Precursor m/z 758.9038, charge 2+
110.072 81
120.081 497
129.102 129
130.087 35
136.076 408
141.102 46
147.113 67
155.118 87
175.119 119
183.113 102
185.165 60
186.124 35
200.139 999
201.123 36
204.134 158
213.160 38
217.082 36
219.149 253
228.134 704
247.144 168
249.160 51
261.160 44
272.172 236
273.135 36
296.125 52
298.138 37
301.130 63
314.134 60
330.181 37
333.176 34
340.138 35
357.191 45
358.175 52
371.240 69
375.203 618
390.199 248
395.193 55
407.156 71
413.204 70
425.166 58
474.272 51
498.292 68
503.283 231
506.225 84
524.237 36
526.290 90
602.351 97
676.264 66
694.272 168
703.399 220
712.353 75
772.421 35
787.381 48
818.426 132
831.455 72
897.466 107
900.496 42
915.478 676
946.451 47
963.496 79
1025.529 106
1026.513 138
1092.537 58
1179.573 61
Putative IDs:
1) NIFVQPN[Deamidated]TVIGEGK (0.99)
Mods: deamidation on N7; Calculated monoisotopic mass: 1515.7933 Da; Precursor mass error: -0.2 ppm; Share of listed intensity explained: 72%; Backbone bonds with an ion: 12 of 13; Precursor neutral mass: 1515.793 Da
Interpreted peaks: 120.081 (immonium F), 129.102 (y1-H2O), 130.087 (y1-NH3), 147.113 (y1), 183.113 (internal-TV-H2O), 185.165 (internal-VI-CO), 186.124 (y2-H2O), 200.139 (a2), 201.123 (internal-TV), 204.134 (y2), 213.160 (internal-VI), 217.082 (internal-N[Deamidated]T), 219.149 (internal-FV-CO), 228.134 (b2), 247.144 (internal-FV), 261.160 (internal-IF), 296.125 (internal-PN[Deamidated]T-H2O), 314.134 (internal-PN[Deamidated]T), 333.176 (y3), 357.191 (b3-H2O), 358.175 (b3-NH3), 375.203 (b3), 390.199 (y4), 413.204 (internal-PN[Deamidated]TV), 474.272 (b4), 503.283 (y5), 526.290 (internal-PN[Deamidated]TVI), 602.351 (y6), 703.399 (y7), 818.426 (y8), 897.466 (y9-H2O), 915.478 (y9), 1025.529 (y10-H2O), 1026.513 (y10-NH3)

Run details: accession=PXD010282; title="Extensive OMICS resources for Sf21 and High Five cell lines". Species listed for the study: Spodoptera frugiperda and Trichoplusia ni. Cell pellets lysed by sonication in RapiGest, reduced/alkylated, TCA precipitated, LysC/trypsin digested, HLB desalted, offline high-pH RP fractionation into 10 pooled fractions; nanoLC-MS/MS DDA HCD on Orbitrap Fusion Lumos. The proteins had been digested by trypsin. Fragment peaks have been charge-reduced to 1+ wherever their charge could be determined.